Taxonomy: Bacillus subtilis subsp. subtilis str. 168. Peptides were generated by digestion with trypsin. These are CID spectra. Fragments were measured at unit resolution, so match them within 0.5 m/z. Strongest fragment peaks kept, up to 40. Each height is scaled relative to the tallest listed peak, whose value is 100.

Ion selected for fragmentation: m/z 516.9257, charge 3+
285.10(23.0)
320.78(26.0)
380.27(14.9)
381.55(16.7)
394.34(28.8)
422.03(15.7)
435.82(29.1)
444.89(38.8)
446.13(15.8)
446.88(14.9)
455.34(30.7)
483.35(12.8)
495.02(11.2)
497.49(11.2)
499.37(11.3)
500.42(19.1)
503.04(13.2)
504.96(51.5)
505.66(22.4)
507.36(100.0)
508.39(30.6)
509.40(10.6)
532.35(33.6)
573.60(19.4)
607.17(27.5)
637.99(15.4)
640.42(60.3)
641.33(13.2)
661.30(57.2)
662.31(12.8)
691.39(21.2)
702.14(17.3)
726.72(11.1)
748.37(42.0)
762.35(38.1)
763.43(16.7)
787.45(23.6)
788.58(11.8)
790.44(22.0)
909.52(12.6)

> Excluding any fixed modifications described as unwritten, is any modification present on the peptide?
No, none to report.

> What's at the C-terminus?
Lysine, symbol K.

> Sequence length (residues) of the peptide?
13 residues long.

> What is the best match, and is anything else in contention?
#1 PARSVEFTEEQQK 99%

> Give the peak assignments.
b6^2 = 320.78, b7^2 or b4-H2O = 394.34, b8-H2O^2 = 435.82, b8^2 = 444.89, y7^2 = 455.34, a5 = 483.35, b9-H2O^2 = 500.42, y4 = 532.35, b11^2 = 637.99, b6 = 640.42, b6 iso1 = 641.33, y5 = 661.30, y5 iso1 = 662.31, b12^2 = 702.14, y12^2 = 726.72, y6 = 762.35, y6 iso1 = 763.43, b7 = 787.45, b7 iso1 = 788.58, y7 = 909.52

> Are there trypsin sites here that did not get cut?
Cleavage did not occur after R3; the total is 1.

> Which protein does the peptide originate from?
Ribosome-binding ATPase YchF (ychF, P37518), residues 177 to 189.

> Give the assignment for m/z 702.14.
The peak at m/z 702.14 belongs to b12^2, i.e. the first 12 residues (PARSVEFTEEQQ), charge 2+.

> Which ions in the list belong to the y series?
y4, y5, y6, y7 and y12.